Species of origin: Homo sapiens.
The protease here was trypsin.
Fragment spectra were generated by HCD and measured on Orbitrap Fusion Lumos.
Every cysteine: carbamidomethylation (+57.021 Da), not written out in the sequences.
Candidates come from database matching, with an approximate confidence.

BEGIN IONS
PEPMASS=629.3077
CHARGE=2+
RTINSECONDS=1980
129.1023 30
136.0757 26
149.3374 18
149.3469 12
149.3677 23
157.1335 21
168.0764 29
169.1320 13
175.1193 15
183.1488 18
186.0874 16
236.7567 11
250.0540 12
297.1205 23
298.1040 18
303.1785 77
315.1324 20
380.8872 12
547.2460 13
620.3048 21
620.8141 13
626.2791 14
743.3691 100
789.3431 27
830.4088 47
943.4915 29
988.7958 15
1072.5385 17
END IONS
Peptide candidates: {"QGELSPVEDQR": "secure, 99%"}
Modified residues: none | Molecular formula: C51H84N16O21 | Calculated monoisotopic mass: 1256.5997 Da | Mass error: +0.9 ppm | Backbone bonds with an ion: 7 of 10 | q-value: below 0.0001 | Species: Homo sapiens | Precursor neutral mass: 1256.601 Da
Peak labels:
b2-H2O+: 168.0764
y1+: 175.1193
b2+: 186.0874
b3-H2O+: 297.1205
b3-NH3+: 298.1040
y2+: 303.1785
b3+: 315.1324
y4+: 547.2460
precursor-H2O++: 620.3048
y6+: 743.3691
y7+: 830.4088
y8+: 943.4915
y9+: 1072.5385